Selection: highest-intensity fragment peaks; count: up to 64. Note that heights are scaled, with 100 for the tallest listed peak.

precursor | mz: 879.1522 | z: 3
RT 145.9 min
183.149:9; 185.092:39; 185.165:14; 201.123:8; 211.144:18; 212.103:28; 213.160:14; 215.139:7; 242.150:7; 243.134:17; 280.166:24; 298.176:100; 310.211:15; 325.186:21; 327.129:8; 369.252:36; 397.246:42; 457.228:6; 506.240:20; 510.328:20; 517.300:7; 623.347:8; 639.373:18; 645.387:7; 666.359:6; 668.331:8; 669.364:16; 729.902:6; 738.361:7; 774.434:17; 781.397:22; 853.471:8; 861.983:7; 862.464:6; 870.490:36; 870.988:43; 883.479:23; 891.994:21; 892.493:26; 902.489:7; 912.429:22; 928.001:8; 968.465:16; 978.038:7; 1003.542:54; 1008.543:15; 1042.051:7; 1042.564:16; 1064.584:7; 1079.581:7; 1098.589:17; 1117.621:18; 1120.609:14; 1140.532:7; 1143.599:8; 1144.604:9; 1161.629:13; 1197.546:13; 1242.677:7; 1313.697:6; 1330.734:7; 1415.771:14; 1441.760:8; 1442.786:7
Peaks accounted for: 185.092 = b2, 280.166 = b3-H2O, 298.176 = b3, 310.211 = internal PLV, 325.186 = internal PNI, 327.129 = internal DPN, 369.252 = a4, 397.246 = b4, 457.228 = internal LEVD, 510.328 = b5, 517.300 = y4, 639.373 = b6, 645.387 = y5, 729.902 = y12++, 774.434 = y6, 853.471 = b8, 883.479 = y15-NH3++, 891.994 = y15++, 892.493 = y15++ isotope, 1143.599 = y9-NH3, 1144.604 = y9-NH3 isotope, 1242.677 = y10-NH3, 1313.697 = y11-NH3, 1330.734 = y11, 1441.760 = y12-NH3
Putative peptide: SPLVLEVDPNIQAVRTQ[Deamidated]EKEQIK
Confidence: fair
Also possible: SPLVLEVDPNIQAVR[Deamidated]TQEKEQIK, speculative
These differ only in where the modification sits.
Protein match: Keratin, type II cytoskeletal 8 (KRT8, P05787)
Position in protein: 74-96
Observed mass: 2634.435 Da

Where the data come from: The biological material was derived from Homo sapiens. Sample conditions: material: colon mucosa biopsy; clinical group: rheumatoid arthritis, gastrointestinal healthy; method: label-free LC-MS/MS, Q Exactive Plus, positive DDA. Method used for fragmentation: HCD.